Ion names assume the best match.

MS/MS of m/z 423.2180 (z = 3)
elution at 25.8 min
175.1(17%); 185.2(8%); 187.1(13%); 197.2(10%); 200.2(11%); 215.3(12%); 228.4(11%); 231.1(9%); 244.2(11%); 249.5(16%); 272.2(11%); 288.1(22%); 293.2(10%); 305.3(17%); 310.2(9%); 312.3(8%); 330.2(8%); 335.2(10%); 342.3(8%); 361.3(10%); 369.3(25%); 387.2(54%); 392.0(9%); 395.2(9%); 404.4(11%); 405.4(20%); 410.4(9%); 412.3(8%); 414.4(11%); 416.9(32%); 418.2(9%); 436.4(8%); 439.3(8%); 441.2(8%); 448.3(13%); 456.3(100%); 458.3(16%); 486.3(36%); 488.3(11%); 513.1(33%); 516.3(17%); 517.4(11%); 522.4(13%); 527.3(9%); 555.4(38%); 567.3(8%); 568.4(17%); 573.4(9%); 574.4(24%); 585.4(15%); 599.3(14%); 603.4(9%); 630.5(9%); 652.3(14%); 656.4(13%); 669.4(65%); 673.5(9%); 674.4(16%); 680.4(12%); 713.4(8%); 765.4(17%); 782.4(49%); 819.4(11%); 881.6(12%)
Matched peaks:
  175.1 y1
  312.3 y2
  369.3 y3
  185.2 y3^2
  456.3 y4
  555.4 y5
  669.4 y6
  335.2 y6^2
  782.4 y7
  392.0 y7^2
  881.6 y8
  272.2 b2
  387.2 b3
  486.3 b4
  599.3 b5
  713.4 b6
  439.3 y4-NH3
  244.2 a2
  441.2 y8^2 or b8-H2O^2
Potential peptides: {"(cam)-VDDVLNVSGHR": 0.30, "(cam)-VDDVINVSGHR": 0.30, "VDD(cam)VLNVSGHR": 0.15, "anything else": 0.25}
Precursor neutral mass: 1266.632 Da

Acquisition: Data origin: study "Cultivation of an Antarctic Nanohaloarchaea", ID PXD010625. Sample details: run type: fraction series; organism: Candidatus Nanohaloarchaeum antarcticus with Halorubrum lacusprofundi (enrichment co-culture); material: cells (whole cell protein extract); extract: SDS-PAGE gel slice, in-gel trypsin digest; fraction: gel slice 95-175 kDa. The digest was prepared with trypsin. Run on Orbitrap Fusion Lumos. Fragment tolerance: 0.5 m/z.